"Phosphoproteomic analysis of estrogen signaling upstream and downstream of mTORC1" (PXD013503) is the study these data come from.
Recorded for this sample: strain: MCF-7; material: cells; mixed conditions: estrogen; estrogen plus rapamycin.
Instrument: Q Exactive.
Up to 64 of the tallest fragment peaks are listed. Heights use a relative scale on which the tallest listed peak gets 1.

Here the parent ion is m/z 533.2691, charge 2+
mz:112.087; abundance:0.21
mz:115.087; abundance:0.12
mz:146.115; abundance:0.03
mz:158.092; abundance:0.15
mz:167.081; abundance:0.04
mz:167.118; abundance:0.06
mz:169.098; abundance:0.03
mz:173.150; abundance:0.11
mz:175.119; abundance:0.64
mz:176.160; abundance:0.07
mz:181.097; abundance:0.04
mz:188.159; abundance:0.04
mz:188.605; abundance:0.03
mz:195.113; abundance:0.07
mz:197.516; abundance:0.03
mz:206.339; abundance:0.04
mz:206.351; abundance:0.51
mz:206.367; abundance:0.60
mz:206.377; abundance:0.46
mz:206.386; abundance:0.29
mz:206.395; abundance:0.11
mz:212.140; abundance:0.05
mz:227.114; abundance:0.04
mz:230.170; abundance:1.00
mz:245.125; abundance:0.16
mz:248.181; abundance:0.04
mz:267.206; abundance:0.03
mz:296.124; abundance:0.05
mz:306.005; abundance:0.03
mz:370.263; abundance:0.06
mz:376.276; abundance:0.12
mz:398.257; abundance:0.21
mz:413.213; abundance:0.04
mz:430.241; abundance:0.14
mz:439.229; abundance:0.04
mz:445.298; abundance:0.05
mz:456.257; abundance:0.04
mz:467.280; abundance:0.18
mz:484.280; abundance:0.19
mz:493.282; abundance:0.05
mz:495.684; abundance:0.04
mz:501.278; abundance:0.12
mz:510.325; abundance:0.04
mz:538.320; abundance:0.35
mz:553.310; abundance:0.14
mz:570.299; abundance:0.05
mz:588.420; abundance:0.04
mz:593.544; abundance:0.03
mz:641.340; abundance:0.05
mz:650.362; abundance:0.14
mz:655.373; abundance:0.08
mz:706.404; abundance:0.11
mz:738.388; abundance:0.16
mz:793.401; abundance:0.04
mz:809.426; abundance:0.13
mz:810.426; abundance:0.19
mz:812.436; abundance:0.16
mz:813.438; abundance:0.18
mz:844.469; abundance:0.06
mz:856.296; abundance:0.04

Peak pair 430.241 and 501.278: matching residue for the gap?
The gap equals 71.037 and corresponds to alanine (A), which has a residue mass of 71.037.

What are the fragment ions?
175.119 -> y1 +R; 430.241 -> y4 +PAS; 501.278 -> y5 +A; 398.257 -> b2 +(tmt)-PA; 158.092 -> y1-NH3; 245.125 -> y2-NH3; 413.213 -> y4-NH3; 570.299 -> y6-H3PO4; 641.340 -> y7-H3PO4; 467.280 -> b3-H3PO4; 538.320 -> b4-H3PO4; 706.404 -> b6-H3PO4; 370.263 -> a2; 484.280 -> p-H3PO4 2+; 112.087 -> Imm-R-NH3; 230.170 -> cleaved tag

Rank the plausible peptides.
(tmt)-PAS(ph)APASR - 0.99

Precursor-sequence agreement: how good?
Error in ppm: +1.7 (calculated m/z 533.2682).

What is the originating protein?
Microtubule-associated protein 4 (MAP4, P27816), residues 791 to 798.